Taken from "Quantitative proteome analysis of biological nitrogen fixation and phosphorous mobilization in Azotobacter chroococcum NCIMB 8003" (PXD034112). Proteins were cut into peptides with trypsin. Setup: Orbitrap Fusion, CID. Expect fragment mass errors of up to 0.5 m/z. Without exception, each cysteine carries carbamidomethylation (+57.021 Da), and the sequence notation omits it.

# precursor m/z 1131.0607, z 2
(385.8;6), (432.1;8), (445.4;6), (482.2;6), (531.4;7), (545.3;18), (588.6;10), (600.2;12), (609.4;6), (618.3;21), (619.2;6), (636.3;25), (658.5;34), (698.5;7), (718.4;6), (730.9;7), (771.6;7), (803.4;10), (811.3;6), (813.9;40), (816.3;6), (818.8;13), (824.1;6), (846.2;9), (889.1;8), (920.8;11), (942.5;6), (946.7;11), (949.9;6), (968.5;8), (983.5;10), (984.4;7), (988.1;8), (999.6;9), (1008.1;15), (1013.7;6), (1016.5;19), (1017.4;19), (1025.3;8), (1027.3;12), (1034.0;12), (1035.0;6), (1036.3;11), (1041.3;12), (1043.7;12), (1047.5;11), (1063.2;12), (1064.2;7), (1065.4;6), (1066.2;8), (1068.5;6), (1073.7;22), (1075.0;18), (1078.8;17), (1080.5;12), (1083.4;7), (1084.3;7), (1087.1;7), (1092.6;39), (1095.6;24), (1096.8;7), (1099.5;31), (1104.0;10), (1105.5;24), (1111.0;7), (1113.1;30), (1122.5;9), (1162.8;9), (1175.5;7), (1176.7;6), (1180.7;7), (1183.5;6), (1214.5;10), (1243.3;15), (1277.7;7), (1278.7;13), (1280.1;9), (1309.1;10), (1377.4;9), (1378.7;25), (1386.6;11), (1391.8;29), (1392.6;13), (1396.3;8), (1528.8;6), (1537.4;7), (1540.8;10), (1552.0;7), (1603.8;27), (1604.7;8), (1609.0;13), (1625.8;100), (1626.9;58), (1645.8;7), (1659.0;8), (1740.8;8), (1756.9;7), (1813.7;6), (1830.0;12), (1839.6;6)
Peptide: TGAGSFDPHNDDYLILLAEGR
Certainty: 99%
Mods: none
Formula: C99H149N27O34
Bond coverage: 15 of 20
Measured neutral mass: 2260.107 Da
Order not shown by the fragments: G2-A3, S5-F6, A18-R21
Ions assigned: 1625.8 -> y14, 1626.9 -> y14 iso1, 813.9 -> y14++, 658.5 -> y6, 1099.5 -> b11, 1391.8 -> y12, 1603.8 -> b15, 636.3 -> b7, 618.3 -> b7-H2O, 1016.5 -> y18++, 545.3 -> y5, 1392.6 -> y12 iso1, 1080.5 -> y20++, 1830.0 -> b17, 1214.5 -> b12, 1162.8 -> y10, 1377.4 -> b13, 1740.8 -> y15, 988.1 -> y17++, 1604.7 -> b15 iso1, 984.4 -> b10, 1277.7 -> y11, 771.6 -> y7, 1528.8 -> y13